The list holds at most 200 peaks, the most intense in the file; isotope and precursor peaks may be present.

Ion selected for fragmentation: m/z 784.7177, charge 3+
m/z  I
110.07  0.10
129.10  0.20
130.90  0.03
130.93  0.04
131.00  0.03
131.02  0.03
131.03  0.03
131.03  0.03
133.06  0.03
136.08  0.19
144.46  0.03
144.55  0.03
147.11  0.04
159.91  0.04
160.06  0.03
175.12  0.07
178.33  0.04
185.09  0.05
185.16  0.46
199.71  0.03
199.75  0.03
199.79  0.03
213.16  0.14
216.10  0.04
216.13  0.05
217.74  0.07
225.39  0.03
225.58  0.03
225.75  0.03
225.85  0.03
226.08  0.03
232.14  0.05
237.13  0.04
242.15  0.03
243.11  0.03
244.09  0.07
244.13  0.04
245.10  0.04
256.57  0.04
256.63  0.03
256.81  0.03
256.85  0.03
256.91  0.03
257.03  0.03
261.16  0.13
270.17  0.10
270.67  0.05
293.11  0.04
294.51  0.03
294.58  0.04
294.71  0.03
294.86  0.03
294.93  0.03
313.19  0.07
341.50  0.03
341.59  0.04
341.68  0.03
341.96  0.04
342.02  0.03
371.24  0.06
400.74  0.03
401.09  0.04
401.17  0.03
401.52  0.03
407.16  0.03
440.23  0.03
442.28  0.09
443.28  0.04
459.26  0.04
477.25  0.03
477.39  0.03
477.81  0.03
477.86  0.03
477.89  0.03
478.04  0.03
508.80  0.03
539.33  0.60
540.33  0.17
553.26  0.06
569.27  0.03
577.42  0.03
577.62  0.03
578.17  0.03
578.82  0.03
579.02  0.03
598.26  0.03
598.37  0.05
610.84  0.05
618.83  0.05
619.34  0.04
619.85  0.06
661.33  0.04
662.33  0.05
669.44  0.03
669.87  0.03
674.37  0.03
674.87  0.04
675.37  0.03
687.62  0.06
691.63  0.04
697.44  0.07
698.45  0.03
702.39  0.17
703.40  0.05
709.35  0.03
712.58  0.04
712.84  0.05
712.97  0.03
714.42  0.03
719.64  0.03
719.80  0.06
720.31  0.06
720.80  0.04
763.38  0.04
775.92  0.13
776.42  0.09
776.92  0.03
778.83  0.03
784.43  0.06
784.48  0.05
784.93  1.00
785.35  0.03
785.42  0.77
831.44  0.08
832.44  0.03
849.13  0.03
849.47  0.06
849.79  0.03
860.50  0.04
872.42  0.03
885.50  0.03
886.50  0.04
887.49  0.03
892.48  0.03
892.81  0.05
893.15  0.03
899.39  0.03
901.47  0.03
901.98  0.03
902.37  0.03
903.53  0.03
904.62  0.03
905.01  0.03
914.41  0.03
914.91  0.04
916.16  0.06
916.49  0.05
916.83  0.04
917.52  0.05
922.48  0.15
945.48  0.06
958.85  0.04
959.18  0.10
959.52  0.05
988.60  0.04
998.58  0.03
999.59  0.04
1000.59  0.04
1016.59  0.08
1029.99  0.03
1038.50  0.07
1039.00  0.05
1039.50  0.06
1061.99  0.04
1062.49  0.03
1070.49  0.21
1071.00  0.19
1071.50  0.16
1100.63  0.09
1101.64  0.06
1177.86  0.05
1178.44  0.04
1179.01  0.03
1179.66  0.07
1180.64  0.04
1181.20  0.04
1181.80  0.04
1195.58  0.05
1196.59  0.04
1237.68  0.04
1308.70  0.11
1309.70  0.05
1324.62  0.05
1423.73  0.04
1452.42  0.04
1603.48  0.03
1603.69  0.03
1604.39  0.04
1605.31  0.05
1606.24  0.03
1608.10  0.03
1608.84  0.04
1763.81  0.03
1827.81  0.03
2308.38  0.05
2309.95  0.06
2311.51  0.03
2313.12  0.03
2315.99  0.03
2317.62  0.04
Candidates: {"LVPSKPM[Oxidation]C[Carbamidomethyl]VESYNEYPPLGR": "99%"}
Calculated monoisotopic mass: 2351.1290 Da
Precursor error: +1.0 ppm
Share of listed intensity explained: 29%
Cleavages seen: 11 of 19
Neutral mass: 2351.131 Da
Residues whose order the peaks leave open: L1-V2, P3-K5, P6-V9, S11-Y12, P17-L18
Identified fragments:
mz,ion
136.08,imm(Y)
175.12,y1
185.16,a2
213.16,b2
232.14,y2
270.17,y5 2+
270.67,y5 2+ isotope
313.19,PSK internal
407.16,YNE internal
442.28,y4
443.28,y4 isotope
539.33,y5
540.33,y5 isotope
702.39,y6
703.40,y6 isotope
763.38,parent-CH4SO 3+
831.44,y7
832.44,y7 isotope
914.41,y15 2+
914.91,y15 2+ isotope
945.48,y8
1038.50,y18-CH4SO 2+
1039.00,y18-CH4SO 2+ isotope
1039.50,y18-CH4SO 2+ 2nd isotope
1061.99,y18-NH3 2+
1062.49,y18-NH3 2+ isotope
1070.49,y18 2+
1071.00,y18 2+ isotope
1071.50,y18 2+ 2nd isotope
1195.58,y10
1196.59,y10 isotope
1324.62,y11
1763.81,y15-CH4SO
1827.81,y15

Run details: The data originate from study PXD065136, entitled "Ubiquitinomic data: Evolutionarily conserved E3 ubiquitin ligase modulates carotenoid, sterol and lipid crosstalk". Species: Phaffia rhodozyma. Proteins were extracted from 12 h cultures in urea buffer, alkylated with iodoacetamide, digested with trypsin and desalted on C18. K-ε-GG peptides were enriched by antibody. Analysis used nanoLC C18 on a Q Exactive HF-X in positive mode, DDA top20 with HCD. Experimental condition: strain: CBS 6938; material: cells; time: 12 h culture; extract: K-ε-GG ubiquitin remnant peptide enrichment. Protease used: trypsin. Setup: Q Exactive HF-X, HCD.